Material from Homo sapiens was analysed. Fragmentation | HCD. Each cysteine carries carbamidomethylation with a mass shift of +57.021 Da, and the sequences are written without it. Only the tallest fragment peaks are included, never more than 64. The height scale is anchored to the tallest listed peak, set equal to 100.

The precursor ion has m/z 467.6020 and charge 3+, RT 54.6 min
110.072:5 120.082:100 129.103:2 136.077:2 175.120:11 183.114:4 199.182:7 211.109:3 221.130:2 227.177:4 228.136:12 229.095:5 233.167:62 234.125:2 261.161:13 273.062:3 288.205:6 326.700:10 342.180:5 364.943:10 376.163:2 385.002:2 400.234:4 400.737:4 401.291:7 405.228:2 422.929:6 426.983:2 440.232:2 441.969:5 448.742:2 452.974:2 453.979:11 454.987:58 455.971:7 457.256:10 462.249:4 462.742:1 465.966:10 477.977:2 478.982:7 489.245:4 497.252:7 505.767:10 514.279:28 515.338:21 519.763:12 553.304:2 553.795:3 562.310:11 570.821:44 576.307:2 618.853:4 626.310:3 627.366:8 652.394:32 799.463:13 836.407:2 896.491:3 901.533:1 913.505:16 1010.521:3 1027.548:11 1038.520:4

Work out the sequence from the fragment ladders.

The precursor m/z of 467.6020 at charge 3+ translates to a neutral mass of 1399.784 Da.

y series read C-terminus first; origin at water plus a proton (19.018):
y1 175.120: +156.102 = R
y2 288.205: +113.085 = L/I
y3 401.291: +113.086 = L/I
y4 515.338: +114.047 = N
y5 652.394: +137.056 = H
y6 799.463: +147.069 = F
y7 913.505: +114.042 = N
y8 1027.548: +114.043 = N
How far from the last y ion to MH+? 373.24 = unidentified residues

Result: {373.24}NNFHNLLR, incomplete where a mass is shown. L stands for leucine or isoleucine, which have the same mass.

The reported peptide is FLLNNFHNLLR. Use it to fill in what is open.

The gap of 373.24 is FLL, calculated 373.237.
Total: 1399.772 Da calculated, 1399.784 Da from the precursor.

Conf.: 99%
Explained peaks:
imm(F) 120.082
a2+ 233.167
y9++ 570.821
y5+ 652.394
y8++ 514.279
y4+ 515.338
y7+ 913.505
b2+ 261.161
y6+ 799.463
int(LN) 228.136
y9-NH3++ 562.310
y1+ 175.120
y8+ 1027.548
y8-NH3++ 505.767
y5++ 326.700
y7++ 457.256
y10++ 627.366
y3+ 401.291
int(LL-CO) 199.182
y2+ 288.205
int(LNN) 342.180
int(NN) 229.095
imm(H) 110.072
int(LL) 227.177
y6++ 400.234
int(LNNF) 489.245
y10-NH3++ 618.853
y8-NH3+ 1010.521
y7-NH3+ 896.491
y7-NH3++ 448.742
int(NNF) 376.163